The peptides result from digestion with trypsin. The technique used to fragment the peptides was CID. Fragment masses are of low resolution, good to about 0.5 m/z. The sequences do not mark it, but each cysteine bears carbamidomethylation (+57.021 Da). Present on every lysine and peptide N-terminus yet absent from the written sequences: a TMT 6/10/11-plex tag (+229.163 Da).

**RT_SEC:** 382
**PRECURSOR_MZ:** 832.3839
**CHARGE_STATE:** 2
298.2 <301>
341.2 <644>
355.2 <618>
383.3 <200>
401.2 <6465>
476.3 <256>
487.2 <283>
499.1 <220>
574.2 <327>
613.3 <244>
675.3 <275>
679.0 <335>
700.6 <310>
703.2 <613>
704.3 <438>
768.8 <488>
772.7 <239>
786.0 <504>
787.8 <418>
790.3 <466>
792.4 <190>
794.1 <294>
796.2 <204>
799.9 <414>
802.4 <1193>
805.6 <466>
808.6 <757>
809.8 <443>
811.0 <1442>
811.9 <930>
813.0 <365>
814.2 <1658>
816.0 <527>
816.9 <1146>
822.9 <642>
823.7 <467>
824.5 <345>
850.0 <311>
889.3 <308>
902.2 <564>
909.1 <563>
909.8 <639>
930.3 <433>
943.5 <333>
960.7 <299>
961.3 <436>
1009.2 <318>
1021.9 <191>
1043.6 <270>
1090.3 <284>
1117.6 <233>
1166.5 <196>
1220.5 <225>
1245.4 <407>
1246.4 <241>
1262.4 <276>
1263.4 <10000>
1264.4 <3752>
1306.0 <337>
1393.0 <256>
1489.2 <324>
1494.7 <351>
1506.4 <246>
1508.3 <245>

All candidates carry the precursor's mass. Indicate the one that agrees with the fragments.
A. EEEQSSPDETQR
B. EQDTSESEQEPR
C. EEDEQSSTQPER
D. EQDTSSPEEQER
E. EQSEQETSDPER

The peptide is EQSEQETSDPER (E). Matched b and y ion counts: 2 for A, 9 for B, 4 for C, 7 for D and 11 for E.

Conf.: 0.99
Fragment annotation: y3 at 401.2, b2 at 487.2, y4-NH3 at 499.1, b3 at 574.2, a4 at 675.3, b4 at 703.2, b5-NH3 at 814.2, y8 at 961.3, y9 at 1090.3, b9-H2O at 1245.4, b9 at 1263.4, b9 isotope at 1264.4